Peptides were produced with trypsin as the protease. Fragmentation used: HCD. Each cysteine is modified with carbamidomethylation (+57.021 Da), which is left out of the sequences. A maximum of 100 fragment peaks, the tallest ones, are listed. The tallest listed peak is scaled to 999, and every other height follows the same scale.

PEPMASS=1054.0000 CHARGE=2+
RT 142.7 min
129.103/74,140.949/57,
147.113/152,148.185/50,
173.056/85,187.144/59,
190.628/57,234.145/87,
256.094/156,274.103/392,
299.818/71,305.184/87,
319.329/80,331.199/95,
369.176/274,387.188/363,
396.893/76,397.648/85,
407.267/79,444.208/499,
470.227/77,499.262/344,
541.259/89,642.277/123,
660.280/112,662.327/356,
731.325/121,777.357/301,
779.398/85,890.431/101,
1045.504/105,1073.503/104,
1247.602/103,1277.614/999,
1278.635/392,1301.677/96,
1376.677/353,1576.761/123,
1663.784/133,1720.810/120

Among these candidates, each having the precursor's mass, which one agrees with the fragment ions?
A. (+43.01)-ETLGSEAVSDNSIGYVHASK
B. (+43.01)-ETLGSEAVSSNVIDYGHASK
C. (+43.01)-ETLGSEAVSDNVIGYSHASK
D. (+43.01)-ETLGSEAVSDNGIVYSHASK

B ((+43.01)-ETLGSEAVSSNVIDYGHASK). b and y ions with a match: 14 for A, 18 for B, 14 for C and 14 for D.

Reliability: secure, 99%
Fragment assignments: 147.113 (y_1) | 234.145 (y_2) | 305.184 (y_3) | 499.262 (y_5) | 662.327 (y_6) | 777.357 (y_7) | 890.431 (y_8) | 1277.614 (y_12) | 1376.677 (y_13) | 1576.761 (y_15) | 1663.784 (y_16) | 1720.810 (y_17) | 173.056 (b_1) | 274.103 (b_2) | 387.188 (b_3) | 444.208 (b_4) | 660.280 (b_6) | 731.325 (b_7) | 129.103 (y_1-H2O) | 256.094 (b_2-H2O) | 369.176 (b_3-H2O) | 642.277 (b_6-H2O)